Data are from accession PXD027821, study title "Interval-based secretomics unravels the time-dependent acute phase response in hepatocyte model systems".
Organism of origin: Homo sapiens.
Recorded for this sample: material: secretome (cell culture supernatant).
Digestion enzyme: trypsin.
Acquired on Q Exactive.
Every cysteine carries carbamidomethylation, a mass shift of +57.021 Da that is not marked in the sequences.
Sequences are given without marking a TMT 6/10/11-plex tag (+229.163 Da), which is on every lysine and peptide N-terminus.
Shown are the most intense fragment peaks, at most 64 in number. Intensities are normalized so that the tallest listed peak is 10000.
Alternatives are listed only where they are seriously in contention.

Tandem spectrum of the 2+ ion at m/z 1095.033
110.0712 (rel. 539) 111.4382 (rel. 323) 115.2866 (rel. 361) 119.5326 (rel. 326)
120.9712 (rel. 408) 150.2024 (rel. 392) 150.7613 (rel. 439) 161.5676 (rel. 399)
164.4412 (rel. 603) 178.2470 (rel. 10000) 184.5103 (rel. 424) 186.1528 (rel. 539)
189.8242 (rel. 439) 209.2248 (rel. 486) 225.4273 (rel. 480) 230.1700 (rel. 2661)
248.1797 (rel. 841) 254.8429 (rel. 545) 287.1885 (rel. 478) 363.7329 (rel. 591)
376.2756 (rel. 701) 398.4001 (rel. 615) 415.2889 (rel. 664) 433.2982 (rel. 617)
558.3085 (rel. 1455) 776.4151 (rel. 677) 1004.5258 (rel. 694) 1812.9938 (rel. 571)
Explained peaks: {"376.2756": "y1 +K", "287.1885": "b1 +G", "558.3085": "b4 +GVD", "776.4151": "b6 +FA", "1004.5258": "b8 +LD", "415.2889": "a3", "230.1700": "tag ion"}
Possible identities: {"GGVDFALDCAGGSETM(ox)K": 0.90}
PTMs: oxidation on M16; Chemical formula: C86[13C]8H151N21[15N]2O32S2; Share of listed intensity explained: 27%; Bond coverage: 5 of 16; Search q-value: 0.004